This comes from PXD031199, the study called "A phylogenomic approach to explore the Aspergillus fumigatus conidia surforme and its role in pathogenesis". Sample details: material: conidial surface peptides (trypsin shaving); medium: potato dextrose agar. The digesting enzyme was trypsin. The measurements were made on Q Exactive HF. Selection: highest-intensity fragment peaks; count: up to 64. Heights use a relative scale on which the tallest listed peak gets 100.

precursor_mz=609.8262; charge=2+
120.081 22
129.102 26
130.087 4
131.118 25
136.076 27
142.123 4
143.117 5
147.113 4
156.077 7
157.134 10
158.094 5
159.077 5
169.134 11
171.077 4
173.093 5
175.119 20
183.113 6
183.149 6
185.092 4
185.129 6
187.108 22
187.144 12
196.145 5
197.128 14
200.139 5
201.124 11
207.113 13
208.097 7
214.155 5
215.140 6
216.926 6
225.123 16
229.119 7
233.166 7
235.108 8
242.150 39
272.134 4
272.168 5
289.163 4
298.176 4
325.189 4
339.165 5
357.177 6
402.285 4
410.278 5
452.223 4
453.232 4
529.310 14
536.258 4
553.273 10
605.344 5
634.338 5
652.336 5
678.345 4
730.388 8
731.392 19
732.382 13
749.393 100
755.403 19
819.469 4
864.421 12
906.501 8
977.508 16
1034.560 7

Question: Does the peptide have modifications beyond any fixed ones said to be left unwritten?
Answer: No.

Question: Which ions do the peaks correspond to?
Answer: 175.119 = y1 +R | 289.163 = y2 +N | 452.223 = y3 +Y | 553.273 = y4 +T | 652.336 = y5 +V | 749.393 = y6 +P | 864.421 = y7 +D | 977.508 = y8 +L | 242.150 = b2 +IQ | 158.094 = y1-NH3 | 272.134 = y2-NH3 | 225.123 = b2-NH3 | 453.232 = b4-NH3 | 214.155 = a2 | 169.134 = int. PV-CO | 183.113 = int. VT-H2O | 197.128 = int. PV | 201.124 = int. VT | 229.119 = int. LD | 298.176 = int. PVT | 357.177 = int. QLD | 136.076 = imm(Y)

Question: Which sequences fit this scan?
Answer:
- IQLDPVTYNR [0.99]

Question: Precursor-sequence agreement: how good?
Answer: Error -2.1 ppm vs. calculated m/z 609.8275.

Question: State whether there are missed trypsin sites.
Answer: None present.